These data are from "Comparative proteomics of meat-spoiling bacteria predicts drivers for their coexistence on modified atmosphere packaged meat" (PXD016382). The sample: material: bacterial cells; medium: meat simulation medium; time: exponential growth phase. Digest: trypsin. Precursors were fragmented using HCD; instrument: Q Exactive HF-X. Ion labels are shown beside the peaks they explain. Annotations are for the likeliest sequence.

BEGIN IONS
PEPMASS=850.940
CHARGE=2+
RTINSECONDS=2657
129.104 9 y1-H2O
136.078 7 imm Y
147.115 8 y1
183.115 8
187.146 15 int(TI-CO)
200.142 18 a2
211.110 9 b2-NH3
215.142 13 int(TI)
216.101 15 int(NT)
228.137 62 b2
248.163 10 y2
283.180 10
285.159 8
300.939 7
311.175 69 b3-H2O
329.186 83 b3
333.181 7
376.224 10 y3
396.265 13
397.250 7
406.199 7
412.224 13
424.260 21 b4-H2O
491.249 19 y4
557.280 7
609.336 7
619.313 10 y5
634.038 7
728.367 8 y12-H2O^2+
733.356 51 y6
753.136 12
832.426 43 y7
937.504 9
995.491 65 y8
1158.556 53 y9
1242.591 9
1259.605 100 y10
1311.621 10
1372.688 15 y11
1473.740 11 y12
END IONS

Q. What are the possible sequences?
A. LNTITYYVNQDQTK
Certainty: firm, 99%

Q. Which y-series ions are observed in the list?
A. y1, y2, y3, y4, y5, y6, y7, y8, y9, y10, y11 and y12.